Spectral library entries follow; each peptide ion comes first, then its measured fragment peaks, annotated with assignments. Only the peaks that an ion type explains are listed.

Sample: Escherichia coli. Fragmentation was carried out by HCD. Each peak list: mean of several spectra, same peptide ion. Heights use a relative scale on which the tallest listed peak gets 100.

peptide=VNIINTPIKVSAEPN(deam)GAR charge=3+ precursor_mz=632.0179
175.120	29	y1
183.151	17	internal-PI-CO
186.125	13	a2
197.094	16	b2-NH3
211.145	12	internal-PI
214.120	100	b2
303.180	45	y3
327.205	28	b3
418.207	12	y4
515.263	62	y5
620.347	24	y12²⁺
715.341	13	y7
727.887	24	y14²⁺
775.421	21	y15-H2O²⁺
784.430	52	y15²⁺
802.372	38	y8
840.973	31	y16²⁺
897.992	15	y17²⁺
901.442	29	y9
1029.539	14	y10
1239.678	21	y12
ID confidence: firm, 99%

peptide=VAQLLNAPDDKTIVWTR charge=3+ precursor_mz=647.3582
143.119	56	a2
158.094	15	y1-NH3
171.114	54	b2
175.120	30	y1
200.105	34	internal-AQ
213.088	20	internal-PD
214.156	18	internal-QL-CO
228.136	30	internal-LN
242.151	17	internal-QL
244.131	17	internal-DK
299.174	83	b3
313.189	22	internal-AQL
341.223	15	internal-LLN
412.259	21	b4
456.211	14	internal-PDDK
462.248	40	y3
509.792	14	y8²⁺
561.320	51	y4
567.302	15	y9²⁺
615.831	100	y10²⁺
651.351	49	y11²⁺
674.408	29	y5
699.859	15	y12-NH3²⁺
708.373	49	y12²⁺
756.400	17	y13-NH3²⁺
764.915	71	y13²⁺
775.452	50	y6
821.458	53	y14²⁺
876.977	27	y15-NH3²⁺
885.485	15	y15²⁺
903.548	25	y7
921.007	17	y16²⁺
1018.575	19	y8
1133.603	14	y9
1230.656	99	y10
1301.694	16	y11
1415.735	19	y12
ID confidence: firm, 99%

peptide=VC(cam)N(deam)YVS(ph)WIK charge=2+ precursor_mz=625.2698
129.102	22	y1-H2O
130.087	17	y1-NH3
133.043	23	immonium C(cam)
136.076	15	immonium Y
147.113	33	y1
159.092	5	immonium W
232.111	26	a2
248.070	4	internal-C(cam)N(deam)-CO
260.107	38	b2
260.197	11	y2
276.065	35	internal-C(cam)N(deam)
279.098	5	internal-N(deam)Y
375.133	18	b3
439.128	11	internal-C(cam)N(deam)Y
446.276	11	y3
515.298	30	y4-H3PO4
526.748	21	y8-H3PO4²⁺
613.274	6	y4
614.366	42	y5-H3PO4
777.430	55	y6-H3PO4
892.457	100	y7-H3PO4
990.434	6	y7
1052.488	40	y8-H3PO4
ID confidence: firm, 99%

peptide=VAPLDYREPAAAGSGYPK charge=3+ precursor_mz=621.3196
129.103	71	y1-H2O
130.087	6	y1-NH3
136.077	45	immonium Y
143.119	50	a2
147.114	15	y1
171.114	30	b2
183.150	59	internal-PL-CO
211.145	19	internal-PL
226.156	20	y2-H2O
244.167	100	y2
326.173	15	internal-PLD
464.254	6	y4
551.287	6	y5
564.621	57	y16³⁺
608.307	24	y6
679.345	20	y7
683.845	68	y13²⁺
741.359	91	y14²⁺
750.383	18	y8
797.901	62	y15²⁺
846.428	60	y16²⁺
881.947	7	y17²⁺
918.472	9	y10
ID confidence: firm, 99%